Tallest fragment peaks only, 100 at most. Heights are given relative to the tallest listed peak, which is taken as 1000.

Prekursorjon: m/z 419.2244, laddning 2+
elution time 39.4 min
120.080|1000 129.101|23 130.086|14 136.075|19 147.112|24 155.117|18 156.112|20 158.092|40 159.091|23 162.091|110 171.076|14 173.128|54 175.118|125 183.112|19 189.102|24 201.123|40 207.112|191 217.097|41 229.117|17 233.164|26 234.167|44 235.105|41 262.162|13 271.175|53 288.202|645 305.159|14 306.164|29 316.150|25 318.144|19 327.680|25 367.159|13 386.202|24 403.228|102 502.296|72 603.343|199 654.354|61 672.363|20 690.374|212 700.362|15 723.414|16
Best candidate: FSTVDLR
Assignment confidence: almost certain, 99%
Modified residues: none; Calculated mass: 836.4392 Da; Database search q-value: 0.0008; From protein: Ribosome quality control complex subunit NEMF (Nemf, Q8CCP0); Protein positions: 5-11; Protein's organism: Mus musculus
Ion assignments: {"175.118": "y1", "288.202": "y2", "403.228": "y3", "502.296": "y4", "603.343": "y5", "690.374": "y6", "235.105": "b2", "158.092": "y1-NH3", "271.175": "y2-NH3", "386.202": "y3-NH3", "672.363": "y6-H2O", "217.097": "b2-H2O", "318.144": "b3-H2O", "207.112": "a2", "173.128": "internal-TV-CO", "183.112": "internal-TV-H2O", "201.123": "internal-TV", "229.117": "internal-DL", "316.150": "internal-TVD", "120.080": "imm(F)"}

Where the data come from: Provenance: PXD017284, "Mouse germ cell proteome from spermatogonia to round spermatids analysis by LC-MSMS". The biological material was derived from Mus musculus. Sample conditions: material: male germ cells; fraction: fraction 2. Digestion enzyme: trypsin. Fragmentation by HCD; spectra measured on Q Exactive HF.